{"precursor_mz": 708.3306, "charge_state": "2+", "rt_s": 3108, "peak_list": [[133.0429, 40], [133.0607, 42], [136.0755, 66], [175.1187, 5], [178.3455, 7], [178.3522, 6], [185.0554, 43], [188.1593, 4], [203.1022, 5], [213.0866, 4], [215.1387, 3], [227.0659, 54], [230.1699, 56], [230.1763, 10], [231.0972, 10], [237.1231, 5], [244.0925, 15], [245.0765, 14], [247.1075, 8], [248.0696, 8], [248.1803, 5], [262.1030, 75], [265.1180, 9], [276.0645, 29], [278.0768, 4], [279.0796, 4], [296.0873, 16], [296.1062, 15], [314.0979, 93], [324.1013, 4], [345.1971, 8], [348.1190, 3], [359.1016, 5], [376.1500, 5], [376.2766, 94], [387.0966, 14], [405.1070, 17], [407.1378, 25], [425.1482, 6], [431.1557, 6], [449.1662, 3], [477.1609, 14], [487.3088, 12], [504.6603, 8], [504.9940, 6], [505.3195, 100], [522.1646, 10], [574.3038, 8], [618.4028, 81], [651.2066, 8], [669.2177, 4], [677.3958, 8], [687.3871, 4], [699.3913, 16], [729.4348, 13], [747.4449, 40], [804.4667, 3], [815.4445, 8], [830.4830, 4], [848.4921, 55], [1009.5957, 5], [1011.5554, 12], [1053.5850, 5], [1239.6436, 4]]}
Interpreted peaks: 376.28 is y1; 505.32 is y2; 618.40 is y3; 747.44 is y4; 848.49 is y5; 1011.56 is y6; 245.08 is b2; 405.11 is b3; 669.22 is b5; 487.31 is y2-H2O; 729.43 is y4-H2O; 830.48 is y5-H2O; 227.07 is b2-H2O; 387.10 is b3-H2O; 651.21 is b5-H2O; 203.10 is internal TE-CO; 213.09 is internal TE-H2O; 231.10 is internal TE; 237.12 is internal YT-CO; 247.11 is internal YT-H2O; 248.07 is internal DC(cam)-CO; 265.12 is internal YT; 276.06 is internal DC(cam); 296.11 is internal C(cam)Y-CO; 324.10 is internal C(cam)Y; 407.14 is internal C(cam)YT-H2O; 425.15 is internal C(cam)YT; 133.04 is imm C(cam); 136.08 is imm Y; 230.17 is whole tag
Interpretation: (ac)-SDC(cam)YTELEK(tmt), probability 0.99
Molecular formula: C57[13C]4H95N12[15N]O23S
Calculated monoisotopic mass: 1414.6489 Da
Mass error: -1.6 ppm
Bond coverage: 7 of 8
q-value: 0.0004
From protein: Protein S100-A16 (S100A16, Q96FQ6)
Residues: 2-10
Organism: Homo sapiens
Residues the ladder does not order: S1-D2

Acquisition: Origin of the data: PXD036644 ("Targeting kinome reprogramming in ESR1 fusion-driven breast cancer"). The study covers Homo sapiens and Mus musculus. The study profiles proteome, phosphoproteome and enriched kinome of estrogen receptor-positive breast cancer patient-derived xenograft tumors, including ESR1 fusion-driven models, to find kinase reprogramming that could be targeted. Tumors were compared in multiplexed TMT experiments with deep fractionation and by targeted kinobead assays. Experimental condition: material: patient-derived xenograft tumor; clinical group: ER-positive breast cancer; fraction: 04. Proteolysis: trypsin. Acquisition details: instrument LTQ Orbitrap, fragmentation HCD.